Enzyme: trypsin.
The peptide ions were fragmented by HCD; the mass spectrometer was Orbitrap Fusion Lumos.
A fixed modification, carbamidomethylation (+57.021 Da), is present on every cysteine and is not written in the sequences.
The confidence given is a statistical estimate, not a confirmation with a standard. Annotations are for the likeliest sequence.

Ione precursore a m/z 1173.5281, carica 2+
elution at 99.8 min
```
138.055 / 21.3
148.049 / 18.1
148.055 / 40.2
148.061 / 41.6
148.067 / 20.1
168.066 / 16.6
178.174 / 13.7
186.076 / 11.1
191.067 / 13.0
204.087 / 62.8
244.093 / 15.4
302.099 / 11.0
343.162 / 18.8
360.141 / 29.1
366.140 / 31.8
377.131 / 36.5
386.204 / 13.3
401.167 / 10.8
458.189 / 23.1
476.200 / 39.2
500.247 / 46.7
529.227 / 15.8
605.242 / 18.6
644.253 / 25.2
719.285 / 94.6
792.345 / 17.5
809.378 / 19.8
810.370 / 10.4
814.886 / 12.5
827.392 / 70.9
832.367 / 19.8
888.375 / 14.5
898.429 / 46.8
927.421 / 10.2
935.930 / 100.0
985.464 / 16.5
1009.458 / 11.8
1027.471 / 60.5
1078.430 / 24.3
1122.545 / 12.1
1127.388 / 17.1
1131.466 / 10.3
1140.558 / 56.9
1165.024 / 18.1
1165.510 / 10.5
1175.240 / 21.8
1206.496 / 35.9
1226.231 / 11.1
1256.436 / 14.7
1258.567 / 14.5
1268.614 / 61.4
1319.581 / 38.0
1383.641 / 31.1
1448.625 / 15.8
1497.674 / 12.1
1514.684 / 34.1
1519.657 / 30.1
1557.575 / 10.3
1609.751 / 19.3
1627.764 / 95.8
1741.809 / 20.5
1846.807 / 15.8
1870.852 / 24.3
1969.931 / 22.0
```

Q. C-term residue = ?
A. Glycine (G).

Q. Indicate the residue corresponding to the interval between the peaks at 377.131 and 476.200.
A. Gap: 99.069 | Match: valine (V) | Residue mass: 99.068

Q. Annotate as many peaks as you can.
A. 191.067 y2+; 244.093 y3-H2O+; 302.099 internal DAD; 343.162 internal NEV; 377.131 y4+; 386.204 b4+; 401.167 internal VDAD; 458.189 y5-H2O+; 476.200 y5+; 500.247 b5+; 605.242 y6+; 719.285 y7+; 809.378 b8-H2O+; 810.370 b8-NH3+; 827.392 b8+; 832.367 y8+; 898.429 b9+; 1009.458 b10-H2O+; 1027.471 b10+; 1078.430 y10+; 1122.545 b11-H2O+; 1140.558 b11+; 1206.496 y11+; 1268.614 b12+; 1319.581 y12+; 1383.641 b13+; 1448.625 y13+; 1514.684 b14+; 1519.657 y14+; 1609.751 b15-H2O+; 1627.764 b15+; 1741.809 b16+; 1846.807 y17+; 1870.852 b17+; 1969.931 b18+

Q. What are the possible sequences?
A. SLGQNPTEAELQDMINEVDADG
Conf.: 0.99

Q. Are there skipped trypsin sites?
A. It has none.

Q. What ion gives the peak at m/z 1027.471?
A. You are looking at b10+ at m/z 1027.471, which corresponds to the first 10 residues (SLGQNPTEAE), charge 1+.

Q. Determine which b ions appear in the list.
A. b4, b5, b8, b9, b10, b11, b12, b13, b14, b15, b16, b17 and b18.

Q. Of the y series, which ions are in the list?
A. y2, y4, y5, y6, y7, y8, y10, y11, y12, y13, y14 and y17.